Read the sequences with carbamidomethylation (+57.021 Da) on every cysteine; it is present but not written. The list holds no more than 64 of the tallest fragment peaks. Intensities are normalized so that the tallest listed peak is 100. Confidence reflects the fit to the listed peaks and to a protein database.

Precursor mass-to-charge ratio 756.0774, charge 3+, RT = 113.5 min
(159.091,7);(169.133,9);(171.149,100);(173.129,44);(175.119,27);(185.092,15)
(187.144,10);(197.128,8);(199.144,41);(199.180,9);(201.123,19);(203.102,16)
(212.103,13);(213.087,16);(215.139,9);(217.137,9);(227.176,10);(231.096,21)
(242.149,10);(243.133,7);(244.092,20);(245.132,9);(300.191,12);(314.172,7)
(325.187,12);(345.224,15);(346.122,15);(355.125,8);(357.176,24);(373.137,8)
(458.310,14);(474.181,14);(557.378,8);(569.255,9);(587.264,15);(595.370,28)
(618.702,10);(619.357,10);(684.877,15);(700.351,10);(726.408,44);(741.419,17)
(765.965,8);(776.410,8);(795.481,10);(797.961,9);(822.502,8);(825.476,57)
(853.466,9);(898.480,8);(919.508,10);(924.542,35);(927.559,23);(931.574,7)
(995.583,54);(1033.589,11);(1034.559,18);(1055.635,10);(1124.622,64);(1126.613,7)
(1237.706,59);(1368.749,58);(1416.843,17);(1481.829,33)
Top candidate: VVTEDQLLMLEAVVMHLGIR
Match probability: 90%
Cleavages seen: 16 of 19; From protein: Protein THEMIS2 (THEMIS2, Q5TEJ8); Location: 123-142; Organism: Homo sapiens; Precursor neutral mass: 2265.210 Da
Annotated peaks:
(159.091,7) "unknown";(169.133,9) "unknown";(171.149,100) "a2";(173.129,44) "int VT-CO";(175.119,27) "y1";(185.092,15) "unknown"
(187.144,10) "unknown";(197.128,8) "unknown";(199.144,41) "b2";(199.180,9) "int LL-CO";(201.123,19) "int VT";(203.102,16) "int TE-CO"
(212.103,13) "unknown";(213.087,16) "int TE-H2O";(215.139,9) "int LE-CO";(217.137,9) "int LM-CO";(227.176,10) "int LL";(231.096,21) "int TE"
(242.149,10) "int QL";(243.133,7) "int LE";(244.092,20) "int DQ";(245.132,9) "int LM";(300.191,12) "b3";(314.172,7) "int LEA"
(325.187,12) "unknown";(345.224,15) "y3";(346.122,15) "int TED";(355.125,8) "int EDQ-H2O";(357.176,24) "int DQL";(373.137,8) "int EDQ"
(458.310,14) "y4";(474.181,14) "int TEDQ";(557.378,8) "unknown";(569.255,9) "unknown";(587.264,15) "unknown";(595.370,28) "y5"
(618.702,10) "unknown";(619.357,10) "y11²⁺";(684.877,15) "y12²⁺";(700.351,10) "unknown";(726.408,44) "y6";(741.419,17) "y13²⁺"
(765.965,8) "unknown";(776.410,8) "unknown";(795.481,10) "unknown";(797.961,9) "y14²⁺";(822.502,8) "unknown";(825.476,57) "y7"
(853.466,9) "unknown";(898.480,8) "b8";(919.508,10) "y16²⁺";(924.542,35) "y8";(927.559,23) "unknown";(931.574,7) "unknown"
(995.583,54) "y9";(1033.589,11) "unknown";(1034.559,18) "y18²⁺";(1055.635,10) "unknown";(1124.622,64) "y10";(1126.613,7) "unknown"
(1237.706,59) "y11";(1368.749,58) "y12";(1416.843,17) "unknown";(1481.829,33) "y13"

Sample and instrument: Derived from Homo sapiens. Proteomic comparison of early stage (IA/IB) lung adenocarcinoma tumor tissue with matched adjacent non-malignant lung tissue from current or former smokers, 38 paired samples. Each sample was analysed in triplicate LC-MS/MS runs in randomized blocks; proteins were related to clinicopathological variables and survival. Digestion: trypsin. Precursor fragmentation: HCD.